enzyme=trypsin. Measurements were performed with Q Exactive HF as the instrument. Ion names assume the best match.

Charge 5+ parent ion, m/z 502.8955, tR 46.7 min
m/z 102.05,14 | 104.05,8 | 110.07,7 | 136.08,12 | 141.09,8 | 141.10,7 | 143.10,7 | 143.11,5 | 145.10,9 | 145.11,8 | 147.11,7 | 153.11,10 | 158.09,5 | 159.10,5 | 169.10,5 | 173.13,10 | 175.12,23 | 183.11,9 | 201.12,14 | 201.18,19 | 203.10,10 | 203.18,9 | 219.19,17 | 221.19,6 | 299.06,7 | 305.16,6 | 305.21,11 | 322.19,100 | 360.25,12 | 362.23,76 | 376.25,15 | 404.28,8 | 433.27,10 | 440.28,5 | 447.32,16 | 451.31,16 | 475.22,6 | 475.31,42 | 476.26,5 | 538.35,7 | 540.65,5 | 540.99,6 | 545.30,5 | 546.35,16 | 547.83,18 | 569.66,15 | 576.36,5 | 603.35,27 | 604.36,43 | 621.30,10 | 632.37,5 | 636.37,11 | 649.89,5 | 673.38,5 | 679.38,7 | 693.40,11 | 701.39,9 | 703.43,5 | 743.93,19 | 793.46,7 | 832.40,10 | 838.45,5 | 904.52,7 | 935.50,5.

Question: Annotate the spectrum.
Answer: 175.12: y1+, 322.19: y2+, 621.30: y5+, 632.37: y8++, 540.65: y11+++, 569.66: y12+++, 904.52: y13++, 603.35: y13+++, 636.37: y14+++, 679.38: y15+++, 362.23: b1+, 475.31: b2+, 604.36: b3+, 703.43: b4+, 158.09: y1-NH3+, 305.16: y2-NH3+, 447.32: a2+, 576.36: a3+, 173.13: int. VT-CO, 183.11: int. VT-H2O, 201.12: int. VT, 102.05: imm E, 305.21: whole tag, 540.99: y11+++ isotope

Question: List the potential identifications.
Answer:
- [iTRAQ8plex]-GIEVTSISRPIK[iTRAQ8plex]PSDFR | 0.99